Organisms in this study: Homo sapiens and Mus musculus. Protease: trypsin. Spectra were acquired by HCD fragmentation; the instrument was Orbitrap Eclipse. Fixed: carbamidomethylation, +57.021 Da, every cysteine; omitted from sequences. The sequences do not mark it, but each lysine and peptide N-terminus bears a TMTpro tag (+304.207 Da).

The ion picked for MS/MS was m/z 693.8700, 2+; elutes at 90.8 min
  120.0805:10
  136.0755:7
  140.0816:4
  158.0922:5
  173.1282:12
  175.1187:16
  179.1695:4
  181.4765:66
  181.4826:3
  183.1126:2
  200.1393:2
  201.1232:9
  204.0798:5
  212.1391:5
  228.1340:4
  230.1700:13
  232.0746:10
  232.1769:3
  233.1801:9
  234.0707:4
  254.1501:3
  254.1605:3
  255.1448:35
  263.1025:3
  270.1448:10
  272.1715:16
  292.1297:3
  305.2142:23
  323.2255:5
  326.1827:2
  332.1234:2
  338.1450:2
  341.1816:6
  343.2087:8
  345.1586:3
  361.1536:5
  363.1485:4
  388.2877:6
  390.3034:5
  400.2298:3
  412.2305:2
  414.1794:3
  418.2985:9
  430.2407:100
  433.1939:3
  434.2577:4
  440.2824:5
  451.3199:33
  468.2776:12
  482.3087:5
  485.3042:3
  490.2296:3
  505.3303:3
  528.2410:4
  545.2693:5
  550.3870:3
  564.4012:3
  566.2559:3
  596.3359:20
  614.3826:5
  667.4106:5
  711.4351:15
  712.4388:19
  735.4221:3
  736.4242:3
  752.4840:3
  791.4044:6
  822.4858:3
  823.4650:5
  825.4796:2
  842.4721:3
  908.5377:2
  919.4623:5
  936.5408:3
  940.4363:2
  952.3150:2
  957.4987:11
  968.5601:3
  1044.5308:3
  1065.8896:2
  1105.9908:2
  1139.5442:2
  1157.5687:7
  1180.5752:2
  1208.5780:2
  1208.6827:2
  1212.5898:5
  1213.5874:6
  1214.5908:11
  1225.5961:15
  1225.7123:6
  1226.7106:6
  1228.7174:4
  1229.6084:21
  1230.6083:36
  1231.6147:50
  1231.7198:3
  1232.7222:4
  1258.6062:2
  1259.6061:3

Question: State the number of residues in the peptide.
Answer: The peptide has 9 residues.

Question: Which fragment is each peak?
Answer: 430.2407 (y4), 255.1448 (y2-17), 305.2142 (cleaved tag), 596.3359 (b2), 175.1187 (y1), 272.1715 (y2), 468.2776 (b1), 957.4987 (b5), 120.0805 (imm(F)), 343.2087 (y3), 136.0755 (imm(Y)), 791.4044 (y7), 919.4623 (y8), 440.2824 (a1), 158.0922 (y1-17), 667.4106 (a3), 545.2693 (y5), 528.2410 (y5-17), 1044.5308 (b6), 254.1605 (y2-18), 490.2296 (internal QVFD), 842.4721 (b4), 412.2305 (y4-18), 326.1827 (y3-17)

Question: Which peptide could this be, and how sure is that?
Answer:
1) YQVFDSAPR (99%)

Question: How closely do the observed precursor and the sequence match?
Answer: Referenced to the computed m/z of 693.8705, the error is -0.7 ppm.